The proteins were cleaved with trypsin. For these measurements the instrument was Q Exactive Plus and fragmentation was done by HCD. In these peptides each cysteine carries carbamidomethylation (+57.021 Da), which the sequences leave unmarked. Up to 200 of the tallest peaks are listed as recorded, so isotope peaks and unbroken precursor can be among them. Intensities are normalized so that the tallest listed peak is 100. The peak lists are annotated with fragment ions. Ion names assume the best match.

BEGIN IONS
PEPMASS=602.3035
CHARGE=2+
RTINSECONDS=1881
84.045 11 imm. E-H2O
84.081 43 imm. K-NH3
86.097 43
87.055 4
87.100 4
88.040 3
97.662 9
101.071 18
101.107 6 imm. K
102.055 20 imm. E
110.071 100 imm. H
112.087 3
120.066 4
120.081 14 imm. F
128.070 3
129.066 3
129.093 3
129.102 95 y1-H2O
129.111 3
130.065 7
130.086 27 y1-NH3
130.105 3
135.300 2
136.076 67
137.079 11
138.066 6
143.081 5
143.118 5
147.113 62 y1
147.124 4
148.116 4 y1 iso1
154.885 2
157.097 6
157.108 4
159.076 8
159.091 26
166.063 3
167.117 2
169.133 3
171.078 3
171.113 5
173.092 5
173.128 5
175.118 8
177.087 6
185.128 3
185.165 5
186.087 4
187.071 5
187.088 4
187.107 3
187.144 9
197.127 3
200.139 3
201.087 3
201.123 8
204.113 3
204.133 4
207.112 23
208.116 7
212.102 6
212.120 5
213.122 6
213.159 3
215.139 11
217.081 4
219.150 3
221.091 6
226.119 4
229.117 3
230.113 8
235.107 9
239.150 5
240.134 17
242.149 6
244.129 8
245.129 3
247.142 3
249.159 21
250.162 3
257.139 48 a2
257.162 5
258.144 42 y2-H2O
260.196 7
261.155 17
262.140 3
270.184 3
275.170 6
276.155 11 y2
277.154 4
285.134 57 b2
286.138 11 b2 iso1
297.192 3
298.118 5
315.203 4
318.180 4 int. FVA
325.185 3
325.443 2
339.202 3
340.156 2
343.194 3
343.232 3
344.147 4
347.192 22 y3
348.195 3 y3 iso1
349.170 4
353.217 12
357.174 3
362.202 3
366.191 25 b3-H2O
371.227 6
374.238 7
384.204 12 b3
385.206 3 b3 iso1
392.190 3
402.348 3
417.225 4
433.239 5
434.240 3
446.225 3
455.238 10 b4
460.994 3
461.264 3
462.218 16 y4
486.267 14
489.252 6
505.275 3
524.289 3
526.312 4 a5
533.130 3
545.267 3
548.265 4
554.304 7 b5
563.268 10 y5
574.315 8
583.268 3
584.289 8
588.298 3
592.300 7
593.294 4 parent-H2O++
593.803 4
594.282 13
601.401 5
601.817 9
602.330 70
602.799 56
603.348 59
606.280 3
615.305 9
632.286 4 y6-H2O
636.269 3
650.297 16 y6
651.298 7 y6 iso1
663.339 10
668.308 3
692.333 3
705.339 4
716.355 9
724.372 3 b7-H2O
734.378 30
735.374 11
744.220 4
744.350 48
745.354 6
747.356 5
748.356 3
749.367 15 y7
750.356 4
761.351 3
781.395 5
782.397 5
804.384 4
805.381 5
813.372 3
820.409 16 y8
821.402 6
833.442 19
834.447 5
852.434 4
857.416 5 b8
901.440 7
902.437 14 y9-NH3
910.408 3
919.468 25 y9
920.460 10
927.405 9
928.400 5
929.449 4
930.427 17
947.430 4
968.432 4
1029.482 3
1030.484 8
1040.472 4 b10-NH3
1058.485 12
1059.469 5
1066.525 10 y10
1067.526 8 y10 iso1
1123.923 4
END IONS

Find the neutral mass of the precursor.
In daltons, 1202.592, from (m/z − 1.00728) × 2.

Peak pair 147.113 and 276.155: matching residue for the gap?
Taking the difference yields 129.042, in agreement with glutamate (E), residue mass 129.043.

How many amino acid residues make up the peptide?
A total of 11 residues.

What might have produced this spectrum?
1) HFVAVSTN[Deamidated]AEK	99%

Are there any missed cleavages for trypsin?
The peptide contains none.

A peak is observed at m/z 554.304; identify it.
At m/z 554.304: b5, corresponding to the first 5 residues (HFVAV), charge 1+.

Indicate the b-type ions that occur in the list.
b2, b3, b4, b5 and b8.